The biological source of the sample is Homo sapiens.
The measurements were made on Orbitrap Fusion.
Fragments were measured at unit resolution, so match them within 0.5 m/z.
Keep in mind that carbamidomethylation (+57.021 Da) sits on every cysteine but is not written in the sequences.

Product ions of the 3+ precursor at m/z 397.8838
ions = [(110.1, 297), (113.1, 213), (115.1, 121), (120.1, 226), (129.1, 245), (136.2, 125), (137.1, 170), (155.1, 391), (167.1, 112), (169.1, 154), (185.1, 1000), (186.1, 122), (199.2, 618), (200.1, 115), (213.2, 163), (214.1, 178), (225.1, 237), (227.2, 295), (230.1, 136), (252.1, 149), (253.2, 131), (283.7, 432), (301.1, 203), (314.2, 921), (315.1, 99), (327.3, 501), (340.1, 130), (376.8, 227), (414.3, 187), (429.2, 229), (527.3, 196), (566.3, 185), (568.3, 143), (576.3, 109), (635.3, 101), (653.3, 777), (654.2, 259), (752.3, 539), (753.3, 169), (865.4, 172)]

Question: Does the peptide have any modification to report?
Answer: Yes, it carries a heavy SILAC label on R11.

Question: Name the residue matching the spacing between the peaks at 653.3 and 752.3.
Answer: A difference of 99.0 is observed; it matches valine (V), residue mass 99.1.

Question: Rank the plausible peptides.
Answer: GGVILVSHDER[+10.0083] (99%)

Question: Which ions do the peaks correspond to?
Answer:
110.1,imm(H)
115.1,b2
167.1,y1-H2O
185.1,y1
214.1,b3
283.7,y4²⁺
314.2,y2
327.3,y5²⁺ or b4
376.8,y6²⁺
429.2,y3
566.3,y4
568.3,y10²⁺
635.3,y5-H2O
653.3,y5
654.2,y5 isotope
752.3,y6
753.3,y6 isotope
865.4,y7